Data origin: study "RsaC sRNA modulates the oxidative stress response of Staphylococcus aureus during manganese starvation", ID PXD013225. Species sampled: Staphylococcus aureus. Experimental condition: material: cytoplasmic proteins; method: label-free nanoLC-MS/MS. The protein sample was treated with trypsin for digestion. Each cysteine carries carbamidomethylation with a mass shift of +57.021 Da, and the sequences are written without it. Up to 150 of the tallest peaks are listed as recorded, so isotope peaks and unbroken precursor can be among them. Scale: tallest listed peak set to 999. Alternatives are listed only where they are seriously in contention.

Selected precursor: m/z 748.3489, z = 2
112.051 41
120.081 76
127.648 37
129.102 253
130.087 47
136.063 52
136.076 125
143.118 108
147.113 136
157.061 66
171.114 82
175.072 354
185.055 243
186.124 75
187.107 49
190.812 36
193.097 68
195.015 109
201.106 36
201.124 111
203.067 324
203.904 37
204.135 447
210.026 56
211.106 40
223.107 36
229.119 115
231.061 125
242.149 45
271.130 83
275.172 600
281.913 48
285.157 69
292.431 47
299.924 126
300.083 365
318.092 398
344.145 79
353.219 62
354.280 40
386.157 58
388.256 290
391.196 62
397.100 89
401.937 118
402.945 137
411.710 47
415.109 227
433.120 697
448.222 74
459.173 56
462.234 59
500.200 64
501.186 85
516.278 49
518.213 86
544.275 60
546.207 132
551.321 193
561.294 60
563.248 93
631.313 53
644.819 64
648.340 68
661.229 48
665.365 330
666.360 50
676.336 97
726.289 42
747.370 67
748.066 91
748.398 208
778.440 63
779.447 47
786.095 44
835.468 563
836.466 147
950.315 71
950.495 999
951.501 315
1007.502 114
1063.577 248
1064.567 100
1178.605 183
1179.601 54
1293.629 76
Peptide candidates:
1) DSDDLDGLNYLAGK, very high
PTMs: none
Formula: C63H98N16O26
Calculated mass: 1494.6838 Da
Error: -0.4 ppm
Intensity explained: 76%
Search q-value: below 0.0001
From protein: Glucose-6-phosphate isomerase (pgi, P64194)
Organism: Staphylococcus aureus
Measured neutral mass: 1494.683 Da
Peaks accounted for: 147.113 y1+, 204.135 y2+, 275.172 y3+, 388.256 y4+, 551.321 y5+, 665.365 y6+, 778.440 y7+, 835.468 y8+, 950.495 y9+, 1063.577 y10+, 1178.605 y11+, 1293.629 y12+, 203.067 b2+, 318.092 b3+, 433.120 b4+, 546.207 b5+, 661.229 b6+, 129.102 y1-H2O+, 130.087 y1-NH3+, 186.124 y2-H2O+, 187.107 y2-NH3+, 648.340 y6-NH3+, 185.055 b2-H2O+, 300.083 b3-H2O+, 415.109 b4-H2O+, 175.072 a2+, 518.213 a5+, 143.118 internal GL-CO, 171.114 internal GL, 201.124 internal DL-CO, 229.119 internal DL, 231.061 internal DD, 242.149 internal LAG, 285.157 internal GLN, 344.145 internal DDL, 391.196 internal LNY, 448.222 internal GLNY, 459.173 internal DDLD, 462.234 internal NYLA, 136.076 imm Y, 779.447 y7+ 13C, 836.466 y8+ 13C, 951.501 y9+ 13C, 1179.601 y11+ 13C